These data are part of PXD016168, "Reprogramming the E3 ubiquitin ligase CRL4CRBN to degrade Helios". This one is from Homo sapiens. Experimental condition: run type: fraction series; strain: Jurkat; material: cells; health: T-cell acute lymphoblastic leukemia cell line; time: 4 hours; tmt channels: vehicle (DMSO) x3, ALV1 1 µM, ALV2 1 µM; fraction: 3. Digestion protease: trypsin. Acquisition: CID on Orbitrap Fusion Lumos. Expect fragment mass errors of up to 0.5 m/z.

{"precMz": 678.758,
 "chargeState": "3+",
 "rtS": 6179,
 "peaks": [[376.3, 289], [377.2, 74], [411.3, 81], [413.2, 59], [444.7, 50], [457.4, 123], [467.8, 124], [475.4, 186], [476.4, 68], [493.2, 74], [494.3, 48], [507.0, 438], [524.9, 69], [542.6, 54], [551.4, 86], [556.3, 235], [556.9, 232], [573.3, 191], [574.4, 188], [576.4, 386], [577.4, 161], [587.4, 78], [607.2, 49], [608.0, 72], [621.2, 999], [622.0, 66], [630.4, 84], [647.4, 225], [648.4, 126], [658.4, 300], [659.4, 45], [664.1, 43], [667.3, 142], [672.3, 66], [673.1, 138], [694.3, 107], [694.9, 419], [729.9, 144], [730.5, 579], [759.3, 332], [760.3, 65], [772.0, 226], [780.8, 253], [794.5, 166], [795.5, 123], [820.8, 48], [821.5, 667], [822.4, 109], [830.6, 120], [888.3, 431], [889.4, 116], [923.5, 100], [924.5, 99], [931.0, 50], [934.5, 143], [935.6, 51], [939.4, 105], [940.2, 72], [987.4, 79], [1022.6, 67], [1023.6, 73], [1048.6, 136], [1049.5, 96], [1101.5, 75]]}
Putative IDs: {"(tmt)-K(tmt)PGTAVVEFATVK(tmt)": "99%"}
Modified residues: a TMT 6/10/11-plex tag on the N-terminus, a TMT 6/10/11-plex tag on K1 and a TMT 6/10/11-plex tag on K13; Elemental formula: C86[13C]12H163N18[15N]3O24; Cleavages seen: 9 of 12; Stretches of unproven order: P2-A5
Fragment assignments: y1 +K(tmt) = 376.3 | y2 +V = 475.4 | y3 +T = 576.4 | y4 +A = 647.4 | y5 +F = 794.5 | y6 +E = 923.5 | y7 +V = 1022.6 | b1 +(tmt)-K(tmt) = 587.4 | b5++ = 457.4 | b6++ +V = 507.0 | b7++ +V = 556.3 | b8++ +E = 621.2 | b9++ +F = 694.3 | b10++ +A = 729.9 | y4-NH3 = 630.4 | b12-H2O++ or b12-NH3++ = 821.5 | parent-H2O+++ = 673.1 | y1 M+1 = 377.2 | y2 M+1 = 476.4 | y3 M+1 = 577.4 | y4 M+1 = 648.4